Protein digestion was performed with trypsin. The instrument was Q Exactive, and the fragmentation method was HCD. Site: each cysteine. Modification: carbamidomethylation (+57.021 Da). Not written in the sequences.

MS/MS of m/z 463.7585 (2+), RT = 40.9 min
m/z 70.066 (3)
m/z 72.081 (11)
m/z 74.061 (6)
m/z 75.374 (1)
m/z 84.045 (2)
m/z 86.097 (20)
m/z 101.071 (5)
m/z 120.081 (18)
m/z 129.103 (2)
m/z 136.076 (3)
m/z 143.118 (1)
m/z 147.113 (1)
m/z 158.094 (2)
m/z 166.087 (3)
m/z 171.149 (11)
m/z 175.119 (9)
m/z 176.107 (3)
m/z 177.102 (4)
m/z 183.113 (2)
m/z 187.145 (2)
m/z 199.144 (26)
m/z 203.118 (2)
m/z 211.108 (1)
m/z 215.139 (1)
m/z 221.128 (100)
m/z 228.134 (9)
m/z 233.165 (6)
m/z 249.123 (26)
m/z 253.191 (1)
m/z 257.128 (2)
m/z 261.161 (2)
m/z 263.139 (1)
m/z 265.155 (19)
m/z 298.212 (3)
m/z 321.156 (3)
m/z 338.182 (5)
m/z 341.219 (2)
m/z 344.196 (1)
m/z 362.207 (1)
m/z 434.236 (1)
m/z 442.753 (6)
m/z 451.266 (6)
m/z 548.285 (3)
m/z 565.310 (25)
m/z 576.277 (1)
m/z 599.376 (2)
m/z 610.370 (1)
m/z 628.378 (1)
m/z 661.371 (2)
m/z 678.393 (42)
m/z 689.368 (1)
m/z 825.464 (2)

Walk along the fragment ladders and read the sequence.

A neutral mass of 925.502 Da follows from the precursor at m/z 463.7585 with charge 2+.

From a start of water plus a proton (19.018), the y ions read from the C-terminal end:
y1 175.119: +156.101 = R
y2 338.182: +163.063 = Y
y3 451.266: +113.084 = L/I
y4 565.310: +114.044 = N
y5 678.393: +113.083 = L/I
y6 825.464: +147.071 = F
The whole peptide (MH+) lies 101.05 above the last y ion, matching T

b fragments, read from the N-terminus, starting with one proton (1.007):
b2 249.123: +248.116 = possibly F + T (order not shown)
b3 362.207: +113.084 = L/I

The match is the peptide TFLNLYR. Its calculated mass is 925.502 Da. These steps cannot tell L from I.

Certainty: high, 99%
What each peak is: 221.13 is a2, 678.39 is y5, 249.12 is b2, 565.31 is y4, 86.10 is imm(L/I), 120.08 is imm(F), 175.12 is y1, 228.13 is internal LN, 74.06 is a1, 451.27 is y3, 233.17 is internal FL-CO, 338.18 is y2, 548.29 is y4-NH3, 321.16 is y2-NH3, 136.08 is imm(Y), 825.46 is y6, 158.09 is y1-NH3, 261.16 is internal FL, 341.22 is internal LNL, 661.37 is y5-NH3, 362.21 is b3, 344.20 is b3-H2O, 434.24 is y3-NH3